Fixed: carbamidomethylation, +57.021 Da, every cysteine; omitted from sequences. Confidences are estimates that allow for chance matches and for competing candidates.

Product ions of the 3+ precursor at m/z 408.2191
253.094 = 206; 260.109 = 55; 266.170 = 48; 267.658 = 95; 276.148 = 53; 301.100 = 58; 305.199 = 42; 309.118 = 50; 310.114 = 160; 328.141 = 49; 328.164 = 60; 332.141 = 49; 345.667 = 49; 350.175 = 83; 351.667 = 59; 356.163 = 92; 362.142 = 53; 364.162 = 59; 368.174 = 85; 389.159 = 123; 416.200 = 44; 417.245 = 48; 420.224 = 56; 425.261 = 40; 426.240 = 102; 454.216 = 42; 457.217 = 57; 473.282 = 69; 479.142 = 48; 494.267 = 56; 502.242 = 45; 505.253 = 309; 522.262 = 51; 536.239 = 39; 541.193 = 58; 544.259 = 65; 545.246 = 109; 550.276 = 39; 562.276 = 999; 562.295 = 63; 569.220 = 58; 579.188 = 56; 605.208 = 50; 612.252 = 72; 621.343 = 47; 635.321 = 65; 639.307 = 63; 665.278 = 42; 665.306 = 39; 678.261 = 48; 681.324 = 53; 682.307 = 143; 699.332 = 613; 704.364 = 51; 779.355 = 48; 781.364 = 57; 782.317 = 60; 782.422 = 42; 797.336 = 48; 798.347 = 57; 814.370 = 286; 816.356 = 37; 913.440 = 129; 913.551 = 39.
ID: VPLVDHGVCAR - 99%
Mods: only the fixed ones
Calculated mass: 1221.6288 Da
Bond coverage: 6 of 10
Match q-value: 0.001
From protein: Vitamin K-dependent protein C (proca, A0A8D0DA36)
Position in protein: 344-354
Measured neutral mass: 1221.635 Da
Fragment ions:
253.094 = 206 (int. DH); 260.109 = 55 (int. VC); 266.170 = 48 (?); 267.658 = 95 (?); 276.148 = 53 (?); 301.100 = 58 (?); 305.199 = 42 (?); 309.118 = 50 (?); 310.114 = 160 (int. DHG); 328.141 = 49 (?); 328.164 = 60 (?); 332.141 = 49 (?); 345.667 = 49 (?); 350.175 = 83 (y6^2); 351.667 = 59 (?); 356.163 = 92 (?); 362.142 = 53 (?); 364.162 = 59 (?); 368.174 = 85 (?); 389.159 = 123 (y3-17); 416.200 = 44 (?); 417.245 = 48 (?); 420.224 = 56 (?); 425.261 = 40 (?); 426.240 = 102 (?); 454.216 = 42 (?); 457.217 = 57 (y8^2); 473.282 = 69 (?); 479.142 = 48 (?); 494.267 = 56 (?); 502.242 = 45 (?); 505.253 = 309 (y4); 522.262 = 51 (?); 536.239 = 39 (?); 541.193 = 58 (?); 544.259 = 65 (?); 545.246 = 109 (y5-17); 550.276 = 39 (?); 562.276 = 999 (y5); 562.295 = 63 (y10^2); 569.220 = 58 (?); 579.188 = 56 (?); 605.208 = 50 (?); 612.252 = 72 (?); 621.343 = 47 (?); 635.321 = 65 (?); 639.307 = 63 (?); 665.278 = 42 (?); 665.306 = 39 (?); 678.261 = 48 (?); 681.324 = 53 (?); 682.307 = 143 (y6-17); 699.332 = 613 (y6); 704.364 = 51 (?); 779.355 = 48 (?); 781.364 = 57 (?); 782.317 = 60 (?); 782.422 = 42 (?); 797.336 = 48 (y7-17); 798.347 = 57 (?); 814.370 = 286 (y7); 816.356 = 37 (?); 913.440 = 129 (y8); 913.551 = 39 (?).

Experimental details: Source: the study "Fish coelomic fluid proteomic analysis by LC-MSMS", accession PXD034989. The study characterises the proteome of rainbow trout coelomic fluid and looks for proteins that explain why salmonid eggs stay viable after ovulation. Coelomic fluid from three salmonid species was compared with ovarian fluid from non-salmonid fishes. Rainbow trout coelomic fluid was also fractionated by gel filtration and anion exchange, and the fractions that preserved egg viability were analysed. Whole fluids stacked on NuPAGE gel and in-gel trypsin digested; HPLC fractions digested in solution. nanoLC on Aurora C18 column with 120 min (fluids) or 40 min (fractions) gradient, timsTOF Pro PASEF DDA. Proteolysis was carried out with trypsin. Source instrument: timsTOF Pro.